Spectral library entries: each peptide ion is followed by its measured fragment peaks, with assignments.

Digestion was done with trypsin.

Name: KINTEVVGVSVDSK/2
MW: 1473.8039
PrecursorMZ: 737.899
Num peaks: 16
129.099 17
234.149 23 y2
255.148 12
349.175 18 y3
535.283 55
586.308 12 b5
691.360 42 y7
729.398 20 parent-NH3 2+
743.442 999
784.466 23 b7
790.420 29 y8
889.501 36 y9
940.558 22 b9
1018.543 26 y10
1215.605 25 y12-H2O
1233.621 73 y12
ID confidence: 99%

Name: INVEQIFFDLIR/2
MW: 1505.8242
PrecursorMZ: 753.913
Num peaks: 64
213.086 71
228.136 524 b2
308.163 63
353.161 67
357.171 71
359.162 61
375.206 80
401.282 206 y3
457.238 68
471.206 74
511.213 82
516.312 185 y4
538.237 96
595.318 61
657.259 90
663.388 591 y5
679.345 95
746.333 112
792.206 57
810.450 999 y6
813.820 155
839.424 303
845.455 112
855.480 56
876.307 63
886.630 58
898.205 61
901.290 57
923.550 993 y7
930.665 58
952.432 61
960.408 60
993.584 56
1006.383 58
1027.107 67
1042.256 68
1051.582 906 y8
1074.607 62
1084.647 60
1099.084 59
1110.957 72
1130.556 66
1210.768 65
1220.967 65
1236.082 72
1248.558 74
1264.701 112
1294.909 63
1306.734 65
1322.631 77
1341.632 79
1349.780 70
1362.306 74
1380.858 69
1387.532 80
1410.806 71
1425.731 70
1450.656 75
1462.733 74
1473.230 67
1485.831 73
1495.532 68
1562.456 71
1642.278 148
ID confidence: 99%

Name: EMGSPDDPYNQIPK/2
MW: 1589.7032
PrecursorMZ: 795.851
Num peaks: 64
117.068 65
129.093 22
130.087 19 y1-NH3
145.062 40
147.111 48 y1
163.071 30
167.082 56
175.120 19
185.095 130
213.084 32 PD internal
215.077 41
226.160 66
227.141 19 y2-NH3
233.101 147
243.079 139 b2-H2O
244.166 273 y2
261.098 79
272.105 22
282.101 33
296.110 23
300.102 70 b3-H2O
318.110 33 b3
324.107 20
328.116 241
342.112 31
353.216 16
357.238 52
359.142 78
369.121 126
371.106 25
375.167 95 PYN internal
387.131 107 b4-H2O
389.123 21
392.198 33
405.135 22
406.155 63
454.199 33
499.311 18
503.224 238 PYNQ internal
585.270 74 y10-NH3 2+
588.275 188
593.787 161 y10 2+
599.305 177
614.336 110
616.308 260 PYNQI internal
676.283 37
685.259 39
686.334 50
800.417 500
813.304 129
830.331 156
859.466 999 y7
915.416 55
926.361 143
943.420 333
968.463 18
974.480 260 y8
995.418 20
1089.527 147 y9
1169.543 107 y10-NH3
1186.580 980 y10
1330.621 116 y12
1474.634 17
1870.654 25
ID confidence: 99%